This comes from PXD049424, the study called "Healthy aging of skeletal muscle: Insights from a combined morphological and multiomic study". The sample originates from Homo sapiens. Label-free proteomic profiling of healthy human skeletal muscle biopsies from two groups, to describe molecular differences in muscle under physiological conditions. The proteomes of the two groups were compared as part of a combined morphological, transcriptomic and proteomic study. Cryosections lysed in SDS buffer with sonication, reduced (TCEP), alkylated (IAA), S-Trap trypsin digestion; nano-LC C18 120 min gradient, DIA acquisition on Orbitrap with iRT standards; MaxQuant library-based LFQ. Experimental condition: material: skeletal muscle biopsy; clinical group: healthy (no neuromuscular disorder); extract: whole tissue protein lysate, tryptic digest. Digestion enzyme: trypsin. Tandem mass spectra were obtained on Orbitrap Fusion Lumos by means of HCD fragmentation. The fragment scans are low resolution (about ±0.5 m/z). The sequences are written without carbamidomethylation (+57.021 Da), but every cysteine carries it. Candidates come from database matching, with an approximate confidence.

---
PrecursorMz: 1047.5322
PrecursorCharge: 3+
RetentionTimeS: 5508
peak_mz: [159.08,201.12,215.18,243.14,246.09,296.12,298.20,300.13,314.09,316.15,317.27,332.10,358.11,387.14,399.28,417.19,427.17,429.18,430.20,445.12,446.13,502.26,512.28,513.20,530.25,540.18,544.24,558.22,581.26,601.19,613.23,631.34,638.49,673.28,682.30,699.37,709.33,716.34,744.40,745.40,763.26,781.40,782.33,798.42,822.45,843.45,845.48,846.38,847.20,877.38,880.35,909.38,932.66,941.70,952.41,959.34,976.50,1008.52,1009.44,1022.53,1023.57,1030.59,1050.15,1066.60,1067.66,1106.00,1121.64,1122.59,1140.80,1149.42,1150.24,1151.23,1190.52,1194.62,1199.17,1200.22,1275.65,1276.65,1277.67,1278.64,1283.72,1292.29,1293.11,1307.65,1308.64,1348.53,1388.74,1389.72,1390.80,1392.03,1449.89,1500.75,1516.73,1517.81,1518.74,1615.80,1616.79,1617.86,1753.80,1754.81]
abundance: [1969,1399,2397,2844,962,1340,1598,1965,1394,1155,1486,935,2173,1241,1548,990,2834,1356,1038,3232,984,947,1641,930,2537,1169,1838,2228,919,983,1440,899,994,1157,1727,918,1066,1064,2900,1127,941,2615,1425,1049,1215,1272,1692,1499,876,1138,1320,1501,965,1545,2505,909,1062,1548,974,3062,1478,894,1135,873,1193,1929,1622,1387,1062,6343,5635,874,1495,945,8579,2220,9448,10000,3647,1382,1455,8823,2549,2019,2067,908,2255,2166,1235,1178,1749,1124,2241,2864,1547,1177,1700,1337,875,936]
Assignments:
159.08: imm(W)
215.18: a2
243.14: b2
246.09: y2
317.27: y3
358.11: b3
417.19: a4
427.17: b4-H2O
445.12: b4
446.13: b4 iso1
530.25: a5
544.24: y5
558.22: b5
638.49: y12++
673.28: y6
716.34: a6
744.40: y7 or b6
843.45: b7
845.48: y8
877.38: y16++ or b15++
941.70: y17++
976.50: y9
1106.00: y20++
1149.42: y21++
1199.17: y22++ or b21++
1275.65: y12
1292.29: y23++
1388.74: y13
1389.72: y13 iso1
1449.89: y26++
1500.75: y14-NH3
1517.81: y14
1518.74: y14 iso1
1616.79: y15
1617.86: y15 iso1
1753.80: y16
1754.81: y16 iso1
Possible identities: {"LEDSLWVSLTDQHVQ(deam)LPMAMTAENLAVK": "70%", "LEDSLWVSLTDQ(deam)HVQLPMAMTAENLAVK": "10%", "another sequence or form": "20%"}
The doubt is over which residue is modified.
Measured neutral mass: 3139.575 Da